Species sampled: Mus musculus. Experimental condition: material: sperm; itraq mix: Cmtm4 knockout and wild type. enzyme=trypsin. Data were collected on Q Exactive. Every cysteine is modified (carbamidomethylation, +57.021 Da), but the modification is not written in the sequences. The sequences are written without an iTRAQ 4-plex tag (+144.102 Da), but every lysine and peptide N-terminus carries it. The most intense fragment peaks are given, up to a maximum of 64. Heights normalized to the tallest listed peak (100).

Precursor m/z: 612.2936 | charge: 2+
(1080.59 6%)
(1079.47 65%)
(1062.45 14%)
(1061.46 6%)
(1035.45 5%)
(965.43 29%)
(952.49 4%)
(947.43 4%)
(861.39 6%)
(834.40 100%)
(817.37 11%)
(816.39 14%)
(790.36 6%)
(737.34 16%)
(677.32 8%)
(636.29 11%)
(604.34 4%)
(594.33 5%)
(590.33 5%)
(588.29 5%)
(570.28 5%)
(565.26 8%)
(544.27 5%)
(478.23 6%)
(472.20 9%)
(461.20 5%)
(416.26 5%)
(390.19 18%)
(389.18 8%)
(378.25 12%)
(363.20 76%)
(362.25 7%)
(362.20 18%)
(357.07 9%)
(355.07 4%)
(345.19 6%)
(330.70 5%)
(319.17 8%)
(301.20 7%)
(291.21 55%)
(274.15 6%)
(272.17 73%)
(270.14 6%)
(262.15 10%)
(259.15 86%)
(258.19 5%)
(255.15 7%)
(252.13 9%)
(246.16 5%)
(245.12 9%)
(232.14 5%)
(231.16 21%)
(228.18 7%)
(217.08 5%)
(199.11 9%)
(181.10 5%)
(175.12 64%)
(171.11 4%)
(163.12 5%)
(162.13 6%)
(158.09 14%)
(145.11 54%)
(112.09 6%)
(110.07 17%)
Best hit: NMPTASDTSR
Certainty: high, 99%
Other possibilities: none found
Error: -0.6 ppm; Matched intensity: 62%; Backbone bonds with an ion: 9 of 9; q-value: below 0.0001; Protein match: Dynein axonemal intermediate chain 4 (Dnai4, E9PYY5); Position in protein: 782-791; Protein's organism: Mus musculus; Precursor neutral mass: 1222.573 Da
Fragment ions: 834.40: y8, 259.15: b1, 363.20: y3, 175.12: y1, 145.11: tag ion, 965.43: y9, 231.16: a1, 390.19: b2, 362.20: a2, 737.34: y7, 816.39: y8-18, 158.09: y1-17, 817.37: y8-17, 636.29: y6, 262.15: y2, 245.12: y2-17, 252.13: PTA-18 internal, 472.20: PTASD internal, 199.11: PT internal, 565.26: y5, 112.09: R-17 immonium, 270.14: PTA internal, 861.39: b7, 345.19: y3-18, 478.23: y4, 181.10: PT-18 internal, 570.28: b4-18, 588.29: b4, 461.20: y4-17, 217.08: DT internal, 171.11: PT-28 internal, 947.43: y9-18